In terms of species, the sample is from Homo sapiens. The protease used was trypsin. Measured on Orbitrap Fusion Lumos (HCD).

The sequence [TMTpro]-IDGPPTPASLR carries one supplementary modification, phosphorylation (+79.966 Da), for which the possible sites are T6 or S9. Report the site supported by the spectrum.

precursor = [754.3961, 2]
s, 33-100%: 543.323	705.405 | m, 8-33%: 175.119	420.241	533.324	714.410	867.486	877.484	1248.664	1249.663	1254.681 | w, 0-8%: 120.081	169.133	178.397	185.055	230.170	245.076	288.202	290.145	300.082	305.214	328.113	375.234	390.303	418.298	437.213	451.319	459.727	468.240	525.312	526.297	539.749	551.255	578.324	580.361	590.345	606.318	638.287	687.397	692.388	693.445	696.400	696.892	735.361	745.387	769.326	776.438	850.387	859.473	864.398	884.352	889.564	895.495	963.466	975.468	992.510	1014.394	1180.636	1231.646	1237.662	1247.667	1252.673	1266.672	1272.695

Modification site T6, peptide [TMTpro]-IDGPPT[Phospho]PASLR. It is T6, and not S9, that fits y3 at 375.234 and y5 at 543.323.

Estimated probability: 99%
Peak assignments:
- y1 +R, 175.119
- y2 +L, 288.202
- y3 +S, 375.234
- y5 +PA, 543.323
- y8 2+ +PPT[Phospho], 459.727
- y9 +G, 975.468
- b1 +[TMTpro]-I, 418.298
- b2 +D, 533.324
- b3 +G, 590.345
- b4 +P, 687.397
- y5-H2O, 525.312
- y5-NH3, 526.297
- y9-H3PO4, 877.484
- y10-H3PO4, 992.510
- b6-H3PO4, 867.486
- a1, 390.303
- precursor-H3PO4 2+, 705.405
- precursor-H2O 2+, 745.387
- intact tag, 305.214